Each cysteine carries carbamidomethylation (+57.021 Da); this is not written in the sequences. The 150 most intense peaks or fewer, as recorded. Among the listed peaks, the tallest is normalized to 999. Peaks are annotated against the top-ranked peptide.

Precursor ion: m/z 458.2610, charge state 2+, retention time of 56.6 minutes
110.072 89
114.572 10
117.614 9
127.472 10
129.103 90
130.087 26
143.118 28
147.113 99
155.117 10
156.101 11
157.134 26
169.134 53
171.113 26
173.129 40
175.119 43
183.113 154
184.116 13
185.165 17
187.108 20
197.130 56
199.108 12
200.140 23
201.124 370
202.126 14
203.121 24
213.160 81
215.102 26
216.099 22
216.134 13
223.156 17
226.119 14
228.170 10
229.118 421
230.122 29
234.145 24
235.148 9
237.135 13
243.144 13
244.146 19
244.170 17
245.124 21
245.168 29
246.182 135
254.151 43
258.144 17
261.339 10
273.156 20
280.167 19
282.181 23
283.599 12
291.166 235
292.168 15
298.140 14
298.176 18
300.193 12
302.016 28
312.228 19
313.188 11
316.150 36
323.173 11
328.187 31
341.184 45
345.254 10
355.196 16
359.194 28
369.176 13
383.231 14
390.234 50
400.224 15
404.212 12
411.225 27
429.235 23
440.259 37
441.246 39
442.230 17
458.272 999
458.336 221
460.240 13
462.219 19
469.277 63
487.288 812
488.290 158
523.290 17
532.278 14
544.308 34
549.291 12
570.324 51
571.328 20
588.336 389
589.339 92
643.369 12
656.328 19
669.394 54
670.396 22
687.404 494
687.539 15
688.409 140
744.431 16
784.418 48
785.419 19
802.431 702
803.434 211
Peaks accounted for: 147.11 (y1 +K), 234.15 (y2 +S), 291.17 (y3 +G), 390.23 (y4 +V), 487.29 (y5 +P), 244.15 (y5²⁺), 588.34 (y6 +T), 687.40 (y7 +V), 802.43 (y8 +D), 229.12 (b2 +ID), 328.19 (b3 +V), 429.24 (b4 +T), 129.10 (y1-H2O), 130.09 (y1-NH3), 216.13 (y2-H2O), 273.16 (y3-H2O), 187.11 (y4-NH3²⁺), 469.28 (y5-H2O), 570.32 (y6-H2O), 669.39 (y7-H2O), 784.42 (y8-H2O), 411.23 (b4-H2O), 201.12 (a2), 300.19 (a3), 169.13 (internal-PV-CO), 171.11 (internal-TP-CO), 197.13 (internal-PV), 199.11 (internal-TP), 215.10 (internal-DV), 254.15 (internal-PVG), 280.17 (internal-VTP-H2O), 298.14 (internal-DVT-H2O), 298.18 (internal-VTP), 316.15 (internal-DVT), 341.18 (internal-PVGS), 355.20 (internal-TPVG), 202.13 (a2 13C), 230.12 (b2 13C), 235.15 (y2 13C), 292.17 (y3 13C), 488.29 (y5 13C), 571.33 (y6-H2O 13C), 589.34 (y6 13C), 670.40 (y7-H2O 13C), 688.41 (y7 13C), 785.42 (y8-H2O 13C), 803.43 (y8 13C)
Top hit: IDVTPVGSK
Assignment confidence: 99%
Lower-ranked matches: n/a
Modifications: none; Chemical formula: C40H70N10O14; Precursor mass error: +0.2 ppm; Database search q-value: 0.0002; Source protein: Titin (TTN, Q8WZ42); Taxon: Homo sapiens; Precursor neutral mass: 914.507 Da; Order not fixed by the main ion series: none

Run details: The analysed material came from Homo sapiens. The sample: run type: pooled QC; method: Q Exactive HF-X, label-free data-dependent acquisition, unfractionated. Digestion of the proteins employed trypsin. Ion dissociation was performed by HCD.